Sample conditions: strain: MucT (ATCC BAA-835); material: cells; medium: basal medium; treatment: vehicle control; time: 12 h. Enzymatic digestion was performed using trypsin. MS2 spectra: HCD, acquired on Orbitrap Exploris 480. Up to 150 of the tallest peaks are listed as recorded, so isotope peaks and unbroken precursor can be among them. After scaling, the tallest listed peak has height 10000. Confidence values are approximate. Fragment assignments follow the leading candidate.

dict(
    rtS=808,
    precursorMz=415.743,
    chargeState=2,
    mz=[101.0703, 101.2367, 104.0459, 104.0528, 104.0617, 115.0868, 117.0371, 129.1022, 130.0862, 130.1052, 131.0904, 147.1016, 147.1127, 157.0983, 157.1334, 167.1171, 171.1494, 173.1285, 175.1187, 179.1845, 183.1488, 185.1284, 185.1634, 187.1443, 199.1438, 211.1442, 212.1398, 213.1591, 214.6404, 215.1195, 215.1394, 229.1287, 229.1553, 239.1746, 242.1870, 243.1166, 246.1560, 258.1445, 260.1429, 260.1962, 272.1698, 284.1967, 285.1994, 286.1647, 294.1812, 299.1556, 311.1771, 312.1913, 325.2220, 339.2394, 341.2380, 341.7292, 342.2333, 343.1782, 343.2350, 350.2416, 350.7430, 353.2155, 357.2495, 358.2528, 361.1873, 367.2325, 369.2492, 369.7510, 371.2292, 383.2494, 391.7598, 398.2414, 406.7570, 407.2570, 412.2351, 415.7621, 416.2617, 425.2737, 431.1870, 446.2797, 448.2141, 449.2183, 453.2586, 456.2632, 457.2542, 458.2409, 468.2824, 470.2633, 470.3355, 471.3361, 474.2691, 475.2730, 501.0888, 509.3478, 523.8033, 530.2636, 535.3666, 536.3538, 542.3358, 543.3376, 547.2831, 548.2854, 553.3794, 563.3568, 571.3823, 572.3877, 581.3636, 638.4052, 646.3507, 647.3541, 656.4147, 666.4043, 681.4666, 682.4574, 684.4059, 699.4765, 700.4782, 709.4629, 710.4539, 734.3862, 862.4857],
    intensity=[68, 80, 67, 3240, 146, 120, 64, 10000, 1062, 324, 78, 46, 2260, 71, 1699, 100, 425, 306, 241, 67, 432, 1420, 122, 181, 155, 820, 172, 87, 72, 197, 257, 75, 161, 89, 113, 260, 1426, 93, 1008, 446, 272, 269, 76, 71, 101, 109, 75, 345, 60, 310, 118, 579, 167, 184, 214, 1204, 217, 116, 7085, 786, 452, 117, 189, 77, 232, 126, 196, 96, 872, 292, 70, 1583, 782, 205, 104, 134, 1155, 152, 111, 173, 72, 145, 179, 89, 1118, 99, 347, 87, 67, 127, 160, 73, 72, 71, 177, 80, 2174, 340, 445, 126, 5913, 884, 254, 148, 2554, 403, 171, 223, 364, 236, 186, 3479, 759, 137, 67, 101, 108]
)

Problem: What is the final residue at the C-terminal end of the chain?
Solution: R, that is, arginine.

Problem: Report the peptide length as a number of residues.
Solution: Length: 8 residues.

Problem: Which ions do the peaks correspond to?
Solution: 646.3507 -> y6+; 547.2831 -> y5+; 157.1334 -> a2+; 246.1560 -> y2+; 185.1284 -> b2+; 448.2141 -> y4+; 647.3541 -> y6+ isotope; 548.2854 -> y5+ isotope; 284.1967 -> b3+; 175.1187 -> y1+; 449.2183 -> y4+ isotope; 431.1870 -> y4-NH3+; 167.1171 -> b2-H2O+; 285.1994 -> b3+ isotope; 229.1287 -> y2-NH3+

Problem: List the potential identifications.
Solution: ALVVSDAR
ID confidence: 0.99
Apparently also in the isolation window: MKTLPLK/2 at m/z 415.76, with 147.1127 -> y1+; 260.1429 -> b2+; 260.1962 -> y2+; 357.2495 -> y3+; 361.1873 -> b3+; 470.3355 -> y4+; 571.3823 -> y5+; 684.4059 -> b6+; 699.4765 -> y6+